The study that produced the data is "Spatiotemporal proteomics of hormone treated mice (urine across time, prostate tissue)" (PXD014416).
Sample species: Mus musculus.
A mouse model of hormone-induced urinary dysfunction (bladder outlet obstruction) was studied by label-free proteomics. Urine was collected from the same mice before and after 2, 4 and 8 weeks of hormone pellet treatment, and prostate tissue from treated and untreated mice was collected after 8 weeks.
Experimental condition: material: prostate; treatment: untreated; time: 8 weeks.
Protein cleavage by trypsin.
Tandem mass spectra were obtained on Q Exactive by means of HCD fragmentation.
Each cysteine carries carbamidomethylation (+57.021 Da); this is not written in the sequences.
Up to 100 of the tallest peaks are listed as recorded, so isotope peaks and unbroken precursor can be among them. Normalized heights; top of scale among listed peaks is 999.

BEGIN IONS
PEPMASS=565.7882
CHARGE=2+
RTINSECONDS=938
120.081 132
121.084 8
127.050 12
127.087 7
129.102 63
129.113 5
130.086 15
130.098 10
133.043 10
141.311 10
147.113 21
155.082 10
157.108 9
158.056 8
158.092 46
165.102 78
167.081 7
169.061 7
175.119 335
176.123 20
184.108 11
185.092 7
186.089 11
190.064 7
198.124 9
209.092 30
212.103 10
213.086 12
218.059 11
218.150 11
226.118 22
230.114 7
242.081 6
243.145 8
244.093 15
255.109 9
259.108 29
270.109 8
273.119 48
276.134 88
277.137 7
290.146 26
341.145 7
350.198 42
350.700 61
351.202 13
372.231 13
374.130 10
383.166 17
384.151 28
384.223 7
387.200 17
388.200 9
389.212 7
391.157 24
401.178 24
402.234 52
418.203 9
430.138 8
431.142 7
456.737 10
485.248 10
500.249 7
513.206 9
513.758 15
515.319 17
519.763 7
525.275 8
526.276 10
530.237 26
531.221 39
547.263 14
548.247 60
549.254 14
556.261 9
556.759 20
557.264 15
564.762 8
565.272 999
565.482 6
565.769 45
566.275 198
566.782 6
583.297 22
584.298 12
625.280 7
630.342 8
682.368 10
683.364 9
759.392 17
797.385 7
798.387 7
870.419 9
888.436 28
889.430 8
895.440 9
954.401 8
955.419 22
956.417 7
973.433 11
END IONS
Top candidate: NKEEDLPSAK
Chance of being right: 0.90
Mods: none
Molecular formula: C47H79N13O19
Calculated mass: 1129.5615 Da
Backbone bonds with an ion: 7 of 9
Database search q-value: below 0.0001
Species: Mus musculus
Observed mass: 1129.562 Da
Peak annotations: 129.102 = y1-H2O, 402.234 = y4, 888.436 = y8, 226.118 = b2-NH3, 147.113 = y1, 515.319 = y5, 759.392 = y7, 130.086 = y1-NH3, 218.150 = y2, 870.419 = y8-H2O, 630.342 = y6, 243.145 = b2, 500.249 = y9-NH3²⁺, 384.223 = y4-H2O